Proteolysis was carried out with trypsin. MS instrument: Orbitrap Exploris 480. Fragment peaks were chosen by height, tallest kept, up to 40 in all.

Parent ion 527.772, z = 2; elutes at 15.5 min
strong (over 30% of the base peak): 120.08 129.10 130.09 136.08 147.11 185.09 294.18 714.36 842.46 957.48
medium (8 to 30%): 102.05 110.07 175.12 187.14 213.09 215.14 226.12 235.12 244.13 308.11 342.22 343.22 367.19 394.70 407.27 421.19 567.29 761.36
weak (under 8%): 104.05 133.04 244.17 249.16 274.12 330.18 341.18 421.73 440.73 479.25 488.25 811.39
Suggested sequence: PDKFC[Carbamidomethyl]LFK
Confidence in the match: firm
Modifications: carbamidomethylation on C5
Backbone bonds with an ion: 7 of 7
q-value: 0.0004
Cleavage: one end was not made by the enzyme
Stretches of unproven order: none
Annotation:
147.11 y(1)
294.18 y(2)
407.27 y(3)
567.29 y(4)
714.36 y(5)
842.46 y(6)
421.73 y(6)^2
957.48 y(7)
479.25 y(7)^2
213.09 b(2)
341.18 b(3)
488.25 b(4)
761.36 b(6)
129.10 y(1)-H2O
130.09 y(1)-NH3
185.09 a(2)
244.13 int. DK
274.12 int. C[Carbamidomethyl]L
308.11 int. FC[Carbamidomethyl]
421.19 int. FC[Carbamidomethyl]L
120.08 Imm-F
133.04 Imm-C(cam)